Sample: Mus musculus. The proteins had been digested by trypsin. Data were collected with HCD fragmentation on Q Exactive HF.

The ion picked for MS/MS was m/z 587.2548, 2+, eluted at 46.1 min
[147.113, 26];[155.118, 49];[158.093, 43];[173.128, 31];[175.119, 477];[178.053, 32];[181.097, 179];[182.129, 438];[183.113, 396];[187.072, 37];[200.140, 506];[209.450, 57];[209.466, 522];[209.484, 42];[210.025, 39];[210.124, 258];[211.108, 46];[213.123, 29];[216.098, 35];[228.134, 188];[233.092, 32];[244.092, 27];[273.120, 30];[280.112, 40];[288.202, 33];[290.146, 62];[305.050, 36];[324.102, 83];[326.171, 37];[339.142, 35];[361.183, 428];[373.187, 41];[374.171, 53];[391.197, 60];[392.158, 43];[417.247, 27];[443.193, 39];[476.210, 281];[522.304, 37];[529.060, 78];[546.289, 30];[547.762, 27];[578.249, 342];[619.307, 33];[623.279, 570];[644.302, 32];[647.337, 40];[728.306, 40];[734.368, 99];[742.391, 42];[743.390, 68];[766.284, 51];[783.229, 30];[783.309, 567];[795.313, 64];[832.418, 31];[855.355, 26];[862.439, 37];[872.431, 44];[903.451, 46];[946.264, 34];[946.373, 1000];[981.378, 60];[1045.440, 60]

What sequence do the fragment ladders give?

For the precursor at m/z 587.2548 in charge state 2+, the neutral mass is 1172.495 Da.

Series: y; read from: C-terminus; start: water plus a proton (19.018):
y1 175.119: +156.101 = R
y2 290.146: +115.027 = D
y3 361.183: +71.037 = A
y4 476.210: +115.027 = D
y5 623.279: +147.069 = F
y6 783.309: +160.030 = C(+57.02)
y7 946.373: +163.064 = Y
y8 1045.440: +99.067 = V
Remainder from the last y ion to MH+: 128.06 = Q

b series | from N-terminus | start H+ (1.007):
b2 228.134: +227.127 = possibly A + R, or L/I + N, or Q + V (order not shown)
b3 391.197: +163.063 = Y

Sequence matched: QVYC[Carbamidomethyl]FDADR (theoretical mass 1172.492 Da).

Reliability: 99%
Marked peaks: 158.093 is y1-NH3; 175.119 is y1; 187.072 is internal DA; 200.140 is a2; 210.124 is b2-H2O; 211.108 is b2-NH3; 228.134 is b2; 273.120 is y2-NH3; 290.146 is y2; 324.102 is internal YC[Carbamidomethyl]; 361.183 is y3; 373.187 is b3-H2O; 374.171 is b3-NH3; 391.197 is b3; 392.158 is y6 2+; 476.210 is y4; 578.249 is prec-H2O 2+; 623.279 is y5; 766.284 is y6-NH3; 783.309 is y6; 795.313 is b6-H2O; 946.373 is y7; 981.378 is b8-H2O; 1045.440 is y8